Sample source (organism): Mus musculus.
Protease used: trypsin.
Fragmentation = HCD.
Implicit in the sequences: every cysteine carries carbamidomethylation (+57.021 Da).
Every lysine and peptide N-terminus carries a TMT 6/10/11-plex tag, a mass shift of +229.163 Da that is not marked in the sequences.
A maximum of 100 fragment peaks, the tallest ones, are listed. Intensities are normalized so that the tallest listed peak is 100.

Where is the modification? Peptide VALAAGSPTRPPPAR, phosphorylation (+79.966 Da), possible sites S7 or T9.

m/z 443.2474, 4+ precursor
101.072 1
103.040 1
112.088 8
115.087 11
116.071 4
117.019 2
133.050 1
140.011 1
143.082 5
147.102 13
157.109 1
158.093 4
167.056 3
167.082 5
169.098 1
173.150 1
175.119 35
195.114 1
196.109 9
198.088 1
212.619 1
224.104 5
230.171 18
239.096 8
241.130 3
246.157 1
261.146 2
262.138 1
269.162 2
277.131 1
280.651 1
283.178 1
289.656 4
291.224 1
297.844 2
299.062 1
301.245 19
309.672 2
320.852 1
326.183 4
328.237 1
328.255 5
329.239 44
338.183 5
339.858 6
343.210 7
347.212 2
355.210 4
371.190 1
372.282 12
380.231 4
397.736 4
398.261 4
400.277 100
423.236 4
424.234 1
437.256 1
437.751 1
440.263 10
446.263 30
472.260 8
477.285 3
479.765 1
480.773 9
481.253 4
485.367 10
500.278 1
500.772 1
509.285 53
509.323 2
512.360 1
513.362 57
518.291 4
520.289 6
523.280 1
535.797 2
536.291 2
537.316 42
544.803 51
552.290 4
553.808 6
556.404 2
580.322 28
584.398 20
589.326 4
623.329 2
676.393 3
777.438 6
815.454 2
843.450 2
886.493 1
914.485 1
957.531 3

The modification must be on S7, not on T9, to fit y8+++ at 297.844, y7++ at 397.736 and y8++ at 446.263. The answer is S7, corresponding to VALAAGS[+79.9663]PTRPPPAR.

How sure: very strong, 99%
Peak annotations: {"b2": 400.28, "b3": 513.36, "y10-H3PO4++": 509.29, "y11-H3PO4++": 544.80, "b1": 329.24, "y5": 537.32, "y1": 175.12, "y8++": 446.26, "y12-H3PO4++": 580.32, "b4": 584.40, "a1": 301.25, "intact tag": 230.17, "a2": 372.28, "int AA-CO": 115.09, "a3": 485.37, "y4": 440.26, "y9-H3PO4++": 480.77, "imm. R-NH3": 112.09, "y3": 343.21, "y5-NH3": 520.29, "y7-NH3": 777.44, "int AA": 143.08, "y4-NH3": 423.24, "y3-NH3": 326.18, "y14+++": 481.25, "y7++": 397.74, "int PTR": 355.21, "y1-NH3": 158.09, "y6-NH3": 676.39, "y5++": 269.16, "a4": 556.40, "y6++": 347.21, "y8+++": 297.84, "int PP": 195.11, "y8-H2O++": 437.26, "int PA": 169.10, "y2": 246.16, "y1-H2O": 157.11, "y8-NH3++": 437.75}